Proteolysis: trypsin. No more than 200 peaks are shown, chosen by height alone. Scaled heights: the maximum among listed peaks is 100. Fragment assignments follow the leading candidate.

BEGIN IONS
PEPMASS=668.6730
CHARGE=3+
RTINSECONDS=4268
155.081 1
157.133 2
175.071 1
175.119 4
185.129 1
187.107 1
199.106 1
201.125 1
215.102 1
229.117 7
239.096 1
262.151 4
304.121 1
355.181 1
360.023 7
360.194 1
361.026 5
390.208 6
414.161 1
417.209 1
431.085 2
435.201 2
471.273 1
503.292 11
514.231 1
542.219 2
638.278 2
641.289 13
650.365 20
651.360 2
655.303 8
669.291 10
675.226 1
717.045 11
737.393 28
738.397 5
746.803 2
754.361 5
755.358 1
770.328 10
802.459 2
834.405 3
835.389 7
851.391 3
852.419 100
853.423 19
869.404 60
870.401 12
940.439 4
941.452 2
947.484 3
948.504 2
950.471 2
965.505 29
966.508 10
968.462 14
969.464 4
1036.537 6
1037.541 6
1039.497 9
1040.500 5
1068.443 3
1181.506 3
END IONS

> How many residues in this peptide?
Residues: 18.

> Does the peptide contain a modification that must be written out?
Yes, the peptide has deamidation on N12.

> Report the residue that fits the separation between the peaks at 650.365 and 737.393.
A difference of 87.028 is observed; it matches serine (S), residue mass 87.032.

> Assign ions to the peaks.
* 157.133 = int. AL-CO
* 175.119 = y1
* 185.129 = int. AL
* 187.107 = int. DV-CO
* 201.125 = int. ID-CO
* 215.102 = int. DV
* 229.117 = int. ID
* 262.151 = y2
* 360.194 = y6-H2O++
* 390.208 = y3
* 414.161 = int. PSND
* 503.292 = y4
* 542.219 = int. PSNDQ
* 641.289 = b6
* 650.365 = y5
* 655.303 = int. PSNDQI
* 737.393 = y6
* 738.397 = y6 isotope
* 754.361 = b7
* 755.358 = b7 isotope
* 834.405 = y7-H2O
* 835.389 = y7-NH3
* 851.391 = b8-H2O
* 852.419 = y7
* 853.423 = y7 isotope
* 869.404 = b8
* 870.401 = b8 isotope
* 947.484 = y8-H2O
* 965.505 = y8
* 966.508 = y8 isotope
* 968.462 = b9
* 969.464 = b9 isotope
* 1036.537 = y9
* 1037.541 = y9 isotope
* 1039.497 = b10
* 1040.500 = b10 isotope

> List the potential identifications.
{"VPSNDQIDVALN(+0.98)SFLQSR": "99%"}

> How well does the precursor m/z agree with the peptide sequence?
The error is +0.6 ppm relative to the theoretical m/z of 668.6726.

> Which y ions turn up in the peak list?
y1, y2, y3, y4, y5, y6, y7, y8 and y9.